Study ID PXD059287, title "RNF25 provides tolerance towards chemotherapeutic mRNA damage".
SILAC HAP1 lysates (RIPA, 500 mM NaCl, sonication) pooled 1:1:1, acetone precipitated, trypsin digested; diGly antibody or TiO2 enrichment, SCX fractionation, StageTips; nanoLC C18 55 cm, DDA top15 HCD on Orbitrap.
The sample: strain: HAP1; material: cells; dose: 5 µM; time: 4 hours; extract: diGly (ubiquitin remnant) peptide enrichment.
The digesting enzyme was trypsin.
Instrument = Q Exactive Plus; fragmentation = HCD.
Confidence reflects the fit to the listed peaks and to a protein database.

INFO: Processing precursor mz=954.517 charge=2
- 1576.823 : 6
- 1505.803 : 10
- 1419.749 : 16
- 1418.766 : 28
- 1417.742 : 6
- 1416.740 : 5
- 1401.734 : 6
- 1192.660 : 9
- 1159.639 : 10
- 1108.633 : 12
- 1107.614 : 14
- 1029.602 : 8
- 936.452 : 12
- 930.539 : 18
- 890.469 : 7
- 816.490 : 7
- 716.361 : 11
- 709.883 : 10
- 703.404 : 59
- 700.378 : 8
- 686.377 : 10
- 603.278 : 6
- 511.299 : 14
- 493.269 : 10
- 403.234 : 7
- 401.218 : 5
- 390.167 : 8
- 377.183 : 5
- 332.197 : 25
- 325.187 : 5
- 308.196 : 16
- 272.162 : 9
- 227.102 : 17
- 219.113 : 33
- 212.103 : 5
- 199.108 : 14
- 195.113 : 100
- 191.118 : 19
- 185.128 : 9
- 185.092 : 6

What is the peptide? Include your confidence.
AFLASPEYVNLPINGNGK(+4)
Confidence: 99%
Other contenders: none close

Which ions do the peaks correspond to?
{"185.092": "internal SP", "185.128": "internal LA", "191.118": "a2", "199.108": "internal PE-CO", "219.113": "b2", "227.102": "internal PE", "272.162": "internal LAS", "325.187": "internal NLP", "332.197": "b3", "377.183": "internal YVN", "390.167": "internal PEY", "403.234": "b4", "493.269": "y5", "603.278": "internal PEYVN", "686.377": "y7-NH3", "703.404": "y7", "709.883": "y13^2", "716.361": "b7", "816.490": "y8", "930.539": "y9", "1029.602": "y10", "1192.660": "y11", "1401.734": "y13-NH3", "1418.766": "y13", "1505.803": "y14", "1576.823": "y15"}

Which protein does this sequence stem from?
Glutathione S-transferase P (GSTP1, P09211), residues 192 to 209.

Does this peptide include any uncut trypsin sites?
Missed cleavages: none.

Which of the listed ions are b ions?
b2, b3, b4 and b7.

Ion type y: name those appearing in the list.
y5, y7, y8, y9, y10, y11, y13, y14 and y15.